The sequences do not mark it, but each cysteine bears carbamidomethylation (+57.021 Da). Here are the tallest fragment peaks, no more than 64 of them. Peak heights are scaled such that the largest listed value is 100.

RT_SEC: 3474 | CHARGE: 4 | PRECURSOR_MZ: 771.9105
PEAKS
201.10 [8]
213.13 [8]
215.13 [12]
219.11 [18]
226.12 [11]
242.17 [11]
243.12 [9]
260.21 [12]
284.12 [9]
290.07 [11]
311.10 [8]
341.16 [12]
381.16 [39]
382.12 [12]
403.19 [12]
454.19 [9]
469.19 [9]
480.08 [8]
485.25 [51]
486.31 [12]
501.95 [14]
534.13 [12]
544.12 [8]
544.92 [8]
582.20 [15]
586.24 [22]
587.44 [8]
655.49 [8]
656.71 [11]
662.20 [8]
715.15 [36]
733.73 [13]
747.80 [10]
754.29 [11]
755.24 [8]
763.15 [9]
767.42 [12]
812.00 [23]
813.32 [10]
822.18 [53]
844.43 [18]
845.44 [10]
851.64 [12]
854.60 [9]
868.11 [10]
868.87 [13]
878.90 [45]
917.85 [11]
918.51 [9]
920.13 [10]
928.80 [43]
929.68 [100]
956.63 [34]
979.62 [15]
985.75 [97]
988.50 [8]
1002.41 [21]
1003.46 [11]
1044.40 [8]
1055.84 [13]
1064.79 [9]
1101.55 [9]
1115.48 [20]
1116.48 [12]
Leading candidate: MSSDLKPDQLLTIVDREVSLEETPGALK [high]
Modifications: none; Elemental formula: C133H226N34O47S; Calculated monoisotopic mass: 3083.6060 Da; Share of listed intensity explained: 53%; Bonds covered: 14 of 27
Marked peaks:
y18^2	985.75
y15^2	822.18
y5	485.25
y16^2	878.90
y17^2	928.80
y7 or y13^2	715.15
y26^3	956.63
y6	586.24
b9	1002.41
b10	1115.48
b2	219.11
y8	844.43
b9^2	501.95
y2	260.21
y5 iso1	486.31
b10 iso1	1116.48
b5	534.13
parent-H2O^4	767.42
y2-H2O	242.17
b9 iso1	1003.46
y17-H2O^2	920.13
y8 iso1	845.44
b19^2	1064.79
y10	1044.40
b6	662.20

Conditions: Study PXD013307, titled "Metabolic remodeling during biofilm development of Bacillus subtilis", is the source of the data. Organism(s): Bacillus subtilis subsp. subtilis NCIB 3610 = ATCC 6051 = DSM 10. Sample details: strain: NCIB 3610; material: pellicle biofilm cells; time: 28 h. The proteins underwent trypsin digestion. Fragment ions were generated by HCD. The fragment scans are low resolution (about ±0.5 m/z).